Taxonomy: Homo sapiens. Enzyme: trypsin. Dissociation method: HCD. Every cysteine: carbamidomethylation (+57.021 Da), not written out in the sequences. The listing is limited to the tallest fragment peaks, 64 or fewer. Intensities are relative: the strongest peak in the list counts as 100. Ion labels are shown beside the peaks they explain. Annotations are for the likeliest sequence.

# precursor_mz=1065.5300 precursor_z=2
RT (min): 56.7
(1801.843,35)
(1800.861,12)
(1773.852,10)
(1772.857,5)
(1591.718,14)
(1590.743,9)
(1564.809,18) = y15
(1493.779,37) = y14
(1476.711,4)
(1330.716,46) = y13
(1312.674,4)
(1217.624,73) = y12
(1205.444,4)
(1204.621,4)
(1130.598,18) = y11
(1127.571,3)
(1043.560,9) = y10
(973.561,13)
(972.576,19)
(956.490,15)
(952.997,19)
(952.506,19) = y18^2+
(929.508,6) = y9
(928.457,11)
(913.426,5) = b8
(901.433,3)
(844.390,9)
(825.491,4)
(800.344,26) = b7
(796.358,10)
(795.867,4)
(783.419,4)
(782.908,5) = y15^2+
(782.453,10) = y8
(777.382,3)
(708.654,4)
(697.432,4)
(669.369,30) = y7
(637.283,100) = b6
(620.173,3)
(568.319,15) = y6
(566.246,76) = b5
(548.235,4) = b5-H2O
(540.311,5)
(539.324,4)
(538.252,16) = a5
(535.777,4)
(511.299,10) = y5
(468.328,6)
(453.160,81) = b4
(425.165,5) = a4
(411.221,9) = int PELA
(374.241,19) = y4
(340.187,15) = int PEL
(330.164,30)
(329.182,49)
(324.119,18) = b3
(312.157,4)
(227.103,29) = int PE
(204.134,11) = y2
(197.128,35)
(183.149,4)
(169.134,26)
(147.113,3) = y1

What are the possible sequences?
(-17.03)-QDPELAYISSNFITGHGIGK
Confidence in the match: near certain

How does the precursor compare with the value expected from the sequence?
The error is +1.2 ppm, given a calculated m/z of 1065.5287.

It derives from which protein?
Endoribonuclease Dicer (DICER1, Q9UPY3), residues 467 to 486.

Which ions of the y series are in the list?
y1, y2, y4, y5, y6, y7, y8, y9, y10, y11, y12, y13, y14, y15 and y18.

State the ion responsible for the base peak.
What appears at m/z 637.283 is b6, namely the first 6 residues (QDPELA), charge 1+.